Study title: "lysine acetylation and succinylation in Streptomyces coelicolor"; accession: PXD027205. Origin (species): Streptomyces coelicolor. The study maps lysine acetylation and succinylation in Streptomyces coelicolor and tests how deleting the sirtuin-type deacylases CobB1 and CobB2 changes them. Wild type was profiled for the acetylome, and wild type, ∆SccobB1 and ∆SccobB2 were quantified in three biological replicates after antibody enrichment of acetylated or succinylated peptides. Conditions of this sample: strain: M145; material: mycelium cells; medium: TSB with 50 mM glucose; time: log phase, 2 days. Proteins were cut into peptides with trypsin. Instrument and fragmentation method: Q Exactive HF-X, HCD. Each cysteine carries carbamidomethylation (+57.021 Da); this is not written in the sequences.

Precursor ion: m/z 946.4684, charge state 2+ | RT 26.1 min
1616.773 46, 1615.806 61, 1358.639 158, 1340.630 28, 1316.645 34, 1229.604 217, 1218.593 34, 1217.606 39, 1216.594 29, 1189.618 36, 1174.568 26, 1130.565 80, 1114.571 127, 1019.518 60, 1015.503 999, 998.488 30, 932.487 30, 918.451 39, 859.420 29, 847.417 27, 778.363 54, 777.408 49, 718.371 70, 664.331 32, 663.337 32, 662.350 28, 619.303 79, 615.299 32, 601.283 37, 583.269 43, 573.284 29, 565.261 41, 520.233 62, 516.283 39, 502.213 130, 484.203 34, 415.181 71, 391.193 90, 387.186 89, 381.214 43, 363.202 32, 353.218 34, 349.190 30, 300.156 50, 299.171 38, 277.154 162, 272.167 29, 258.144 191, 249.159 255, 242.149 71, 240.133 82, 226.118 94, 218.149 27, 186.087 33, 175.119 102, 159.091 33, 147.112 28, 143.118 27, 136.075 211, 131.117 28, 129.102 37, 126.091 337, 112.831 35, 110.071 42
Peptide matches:
1) YLSK(+42.01)EDVPAEVVESER | 0.99
Precursor error: +0.6 ppm
Intensity explained: 74%
Backbone bonds with an ion: 12 of 15
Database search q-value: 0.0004
Species: Streptomyces coelicolor
Precursor neutral mass: 1890.922 Da
Order taken from the database: Y1-L2, S3-K4, S14-E15
Peak assignments:
  126.091 imm. K(ac)-NH3
  136.075 imm. Y
  143.118 imm. K(ac)
  175.119 y1
  240.133 internal SK(+42.01)-H2O
  249.159 a2
  258.144 internal SK(+42.01)
  277.154 b2
  300.156 internal K(+42.01)E
  387.186 internal SK(+42.01)E
  391.193 y3
  415.181 internal K(+42.01)ED
  502.213 internal SK(+42.01)ED
  516.283 b4-H2O
  520.233 y4
  615.299 y11^2
  619.303 y5
  663.337 b5
  718.371 y6
  778.363 b6
  847.417 y7
  859.420 b15^2
  918.451 y8
  998.488 y9-NH3
  1015.503 y9
  1114.571 y10
  1174.568 b10
  1229.604 y11
  1340.630 y12-H2O
  1358.639 y12